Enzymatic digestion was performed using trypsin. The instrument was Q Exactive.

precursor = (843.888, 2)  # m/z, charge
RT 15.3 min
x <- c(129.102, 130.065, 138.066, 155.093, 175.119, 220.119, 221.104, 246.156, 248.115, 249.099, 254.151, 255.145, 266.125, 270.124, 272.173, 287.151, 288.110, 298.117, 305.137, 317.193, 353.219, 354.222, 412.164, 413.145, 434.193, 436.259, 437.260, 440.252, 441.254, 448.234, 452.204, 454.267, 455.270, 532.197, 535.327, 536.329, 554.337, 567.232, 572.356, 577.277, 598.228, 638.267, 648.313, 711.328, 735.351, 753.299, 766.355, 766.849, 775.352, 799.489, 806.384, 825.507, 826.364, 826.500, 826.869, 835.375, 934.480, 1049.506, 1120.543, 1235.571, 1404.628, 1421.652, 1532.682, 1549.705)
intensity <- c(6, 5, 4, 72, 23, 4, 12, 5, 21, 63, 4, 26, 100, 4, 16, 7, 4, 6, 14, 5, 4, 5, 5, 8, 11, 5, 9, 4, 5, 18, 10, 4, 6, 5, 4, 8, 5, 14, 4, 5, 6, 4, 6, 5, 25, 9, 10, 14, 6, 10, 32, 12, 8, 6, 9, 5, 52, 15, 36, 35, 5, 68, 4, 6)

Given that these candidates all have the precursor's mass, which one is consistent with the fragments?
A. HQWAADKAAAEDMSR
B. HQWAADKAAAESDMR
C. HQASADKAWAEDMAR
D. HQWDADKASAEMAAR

D, peptide HQWDADKASAEMAAR. The counts of b and y ions that match are 8 for A, 8 for B, 7 for C and 21 for D.

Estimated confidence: 99%
Ions assigned: y1 at 175.12 | y2 at 246.16 | b2-H2O at 248.12 | b2-NH3 at 249.10 | b2 at 266.13 | y3 at 317.19 | b3-H2O at 434.19 | y4 at 448.23 | b3 at 452.20 | b4 at 567.23 | y5 at 577.28 | b5 at 638.27 | y6 at 648.31 | y13++ at 711.33 | y7 at 735.35 | b6 at 753.30 | y14-H2O++ at 766.36 | y14-NH3++ at 766.85 | y14++ at 775.35 | y8 at 806.38 | p-NH3++ at 835.38 | y9 at 934.48 | y10 at 1049.51 | y11 at 1120.54 | y12 at 1235.57 | y13-NH3 at 1404.63 | y13 at 1421.65 | y14-NH3 at 1532.68 | y14 at 1549.71